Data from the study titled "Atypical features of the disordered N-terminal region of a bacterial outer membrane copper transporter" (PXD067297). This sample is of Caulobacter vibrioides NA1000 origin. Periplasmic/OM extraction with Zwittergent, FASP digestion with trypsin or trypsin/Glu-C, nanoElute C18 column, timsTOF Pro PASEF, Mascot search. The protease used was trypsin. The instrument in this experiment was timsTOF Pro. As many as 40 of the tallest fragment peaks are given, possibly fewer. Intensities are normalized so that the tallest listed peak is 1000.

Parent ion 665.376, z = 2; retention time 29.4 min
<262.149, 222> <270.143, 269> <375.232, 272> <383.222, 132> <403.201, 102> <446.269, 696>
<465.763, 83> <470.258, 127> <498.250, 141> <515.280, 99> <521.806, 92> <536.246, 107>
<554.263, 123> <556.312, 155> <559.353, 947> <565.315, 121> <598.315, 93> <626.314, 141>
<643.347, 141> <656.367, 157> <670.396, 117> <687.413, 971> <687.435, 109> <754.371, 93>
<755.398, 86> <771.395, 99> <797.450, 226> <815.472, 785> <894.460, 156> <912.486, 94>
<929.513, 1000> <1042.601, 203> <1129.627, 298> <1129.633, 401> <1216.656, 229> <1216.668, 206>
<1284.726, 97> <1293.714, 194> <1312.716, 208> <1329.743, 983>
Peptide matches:
#1 ISSLNQQLALSR - very high, 99%
PTMs: none
Calculated monoisotopic mass: 1328.7412 Da
Source protein: non-specific protein-tyrosine kinase (CCNA_00163, A0A0H3C4L4)
Position in protein: 259-270
Taxon: Caulobacter vibrioides
Precursor neutral mass: 1328.737 Da
Peptide ends: one end was not made by the enzyme
Order taken from the database: S11-R12
Peak assignments:
y2: 262.149
b3-H2O: 270.143
y3: 375.232
b4-H2O: 383.222
y4: 446.269
b5-NH3: 498.250
b5: 515.280
y9++: 521.806
y10-H2O++: 556.312
y5: 559.353
y10++: 565.315
b6-NH3: 626.314
b6: 643.347
precursor-H2O++: 656.367
y6-NH3: 670.396
y6: 687.413
b7-NH3: 754.371
b7: 771.395
y7-H2O: 797.450
y7: 815.472
y8-NH3: 912.486
y8: 929.513
y9: 1042.601
y10: 1129.633
y11: 1216.668
precursor: 1329.743